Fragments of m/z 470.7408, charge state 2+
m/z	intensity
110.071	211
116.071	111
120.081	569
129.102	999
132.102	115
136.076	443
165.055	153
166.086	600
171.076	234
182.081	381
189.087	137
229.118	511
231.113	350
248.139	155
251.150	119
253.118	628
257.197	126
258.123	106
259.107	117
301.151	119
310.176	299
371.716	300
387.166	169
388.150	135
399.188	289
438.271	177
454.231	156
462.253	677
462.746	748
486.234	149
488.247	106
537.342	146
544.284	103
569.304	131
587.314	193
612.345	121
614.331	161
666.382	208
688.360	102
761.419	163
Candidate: RTETVTSF
Confidence: 0.65
Could also be: ASKSNVTSF, probability 0.10; something unlisted, probability 0.25
The fragments do not clearly separate these candidates.
Peak identities, taking the likeliest candidate: 253.118 [y2], 166.086 [y1], 120.081 [Imm-F], 587.314 [b5], 569.304 [b5-H2O], 488.247 [b4], 688.360 [b6]

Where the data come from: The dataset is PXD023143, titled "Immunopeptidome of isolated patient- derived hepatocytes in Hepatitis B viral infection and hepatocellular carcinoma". The sample derives from Homo sapiens. Conditions of this sample: extract: HLA-I bound peptides (immunoprecipitation). The peptides were analyzed without enzymatic digestion. Data were collected with HCD fragmentation on Orbitrap Fusion Lumos.